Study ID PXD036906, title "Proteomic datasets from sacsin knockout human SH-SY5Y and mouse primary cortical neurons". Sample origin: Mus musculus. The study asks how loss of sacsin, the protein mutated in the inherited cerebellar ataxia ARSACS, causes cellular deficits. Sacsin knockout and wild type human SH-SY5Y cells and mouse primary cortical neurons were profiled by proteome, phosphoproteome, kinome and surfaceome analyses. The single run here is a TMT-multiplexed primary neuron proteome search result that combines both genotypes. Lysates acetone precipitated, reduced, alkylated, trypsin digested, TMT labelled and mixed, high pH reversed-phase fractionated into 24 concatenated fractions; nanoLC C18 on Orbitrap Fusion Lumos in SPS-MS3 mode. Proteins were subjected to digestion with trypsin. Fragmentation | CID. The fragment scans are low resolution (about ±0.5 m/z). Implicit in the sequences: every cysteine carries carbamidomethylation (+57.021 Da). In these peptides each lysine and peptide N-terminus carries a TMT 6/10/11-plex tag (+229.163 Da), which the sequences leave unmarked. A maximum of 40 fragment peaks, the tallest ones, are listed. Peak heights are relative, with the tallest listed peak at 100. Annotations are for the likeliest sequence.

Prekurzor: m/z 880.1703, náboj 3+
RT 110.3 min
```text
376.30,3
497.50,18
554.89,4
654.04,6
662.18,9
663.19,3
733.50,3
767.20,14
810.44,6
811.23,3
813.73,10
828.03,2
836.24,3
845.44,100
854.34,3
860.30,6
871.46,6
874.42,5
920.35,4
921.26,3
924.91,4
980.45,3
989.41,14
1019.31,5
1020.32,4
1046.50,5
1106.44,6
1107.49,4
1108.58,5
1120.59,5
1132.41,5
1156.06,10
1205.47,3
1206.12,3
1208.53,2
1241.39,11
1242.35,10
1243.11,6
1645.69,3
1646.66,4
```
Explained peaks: 376.30 (y1 +K), 733.50 (y2 +K), 497.50 (y4++ +IF), 1108.58 (y5 +D), 554.89 (y5++), 767.20 (y9++), 810.44 (y10++ +S), 924.91 (y12++ +EV), 989.41 (y13++ +E), 1046.50 (y14++ +D), 1156.06 (y16++ +AF), 662.18 (b4), 920.35 (b6 +EE), 1019.31 (b7 +V), 1106.44 (b8 +S), 1645.69 (b13), 663.19 (b4 13C), 921.26 (b6 13C), 1020.32 (b7 13C), 1107.49 (b8 13C), 1646.66 (b13 13C)
Call: VAFDEEVSPEVVDIFKK (firm)
Molecular formula: C114[13C]12H199N22[15N]3O35
Precursor error: +0.6 ppm
Intensity explained: 40%
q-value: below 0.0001
Organism: Mus musculus
Precursor neutral mass: 2637.489 Da
Stretches of unproven order: A2-F3, P9-V12, I14-F15